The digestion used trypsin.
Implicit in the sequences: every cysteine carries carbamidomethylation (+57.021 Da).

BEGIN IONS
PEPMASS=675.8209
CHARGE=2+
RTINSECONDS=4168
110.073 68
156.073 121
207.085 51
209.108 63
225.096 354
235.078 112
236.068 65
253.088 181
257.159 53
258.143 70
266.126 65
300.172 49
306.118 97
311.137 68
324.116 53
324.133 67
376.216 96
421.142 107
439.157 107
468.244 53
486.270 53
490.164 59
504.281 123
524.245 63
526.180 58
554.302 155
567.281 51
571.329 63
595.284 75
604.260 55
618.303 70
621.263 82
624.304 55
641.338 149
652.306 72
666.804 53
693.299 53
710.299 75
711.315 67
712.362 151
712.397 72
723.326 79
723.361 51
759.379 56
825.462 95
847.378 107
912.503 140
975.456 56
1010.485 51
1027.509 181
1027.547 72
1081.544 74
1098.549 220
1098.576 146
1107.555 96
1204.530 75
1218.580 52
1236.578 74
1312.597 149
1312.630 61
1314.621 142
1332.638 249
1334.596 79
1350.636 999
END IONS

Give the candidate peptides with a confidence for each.
#1 N[+0.9840]HADSLAHQTQK: 99%

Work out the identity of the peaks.
110.07 → imm H
225.10 → a2+
236.07 → b2-NH3+
253.09 → b2+
257.16 → y2-H2O+
258.14 → y2-NH3+
266.13 → internal HQ
306.12 → b3-H2O+
311.14 → b6-H2O++
324.13 → b3+
376.22 → y3+
421.14 → b4-H2O+
439.16 → b4+
486.27 → y4-H2O+
504.28 → y4+
526.18 → b5+
618.30 → y11++
621.26 → b6-H2O+
624.30 → y5-NH3+
641.34 → y5+
710.30 → b7+
712.36 → y6+
825.46 → y7+
847.38 → b8+
912.50 → y8+
1010.49 → y9-NH3+
1027.51 → y9+
1081.54 → y10-NH3+
1098.55 → y10+
1204.53 → b11+
1218.58 → y11-NH3+
1350.64 → parent+